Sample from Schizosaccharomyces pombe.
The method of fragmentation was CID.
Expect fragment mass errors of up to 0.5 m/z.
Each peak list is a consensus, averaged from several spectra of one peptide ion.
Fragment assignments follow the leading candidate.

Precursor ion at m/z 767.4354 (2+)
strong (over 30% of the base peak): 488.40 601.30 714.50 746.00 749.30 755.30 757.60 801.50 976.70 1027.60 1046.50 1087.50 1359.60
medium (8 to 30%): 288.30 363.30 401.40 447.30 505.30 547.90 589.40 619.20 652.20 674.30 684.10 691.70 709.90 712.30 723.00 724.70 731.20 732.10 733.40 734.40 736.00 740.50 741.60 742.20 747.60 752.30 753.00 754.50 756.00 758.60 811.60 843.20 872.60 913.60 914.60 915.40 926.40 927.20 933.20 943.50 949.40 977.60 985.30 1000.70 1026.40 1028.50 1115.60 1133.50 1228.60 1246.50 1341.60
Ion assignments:
- 288.30: y2
- 401.40: y3 or y7^2
- 447.30: b4
- 488.40: y4
- 601.30: y5
- 709.90: y13^2
- 714.50: y6
- 733.40: b7
- 734.40: b7 isotope
- 801.50: y7
- 872.60: y8
- 915.40: b9-18
- 1000.70: y9
- 1046.50: b10
- 1087.50: y10
- 1115.60: b11-18
- 1133.50: b11
- 1228.60: b12-18
- 1246.50: b12
- 1341.60: b13-18
- 1359.60: b13
Candidate peptides: {"DAFISQASLLSLIR": "very strong, 99%"}
Modifications: none
Molecular formula: C69H116N18O21
Monoisotopic mass: 1532.8562 Da
Bonds covered: 11 of 13
Source protein: Nuclear control of ATPase protein 2 (nca2, O74963)
Protein positions: 163-176
Order not fixed by the main ion series: A2-I4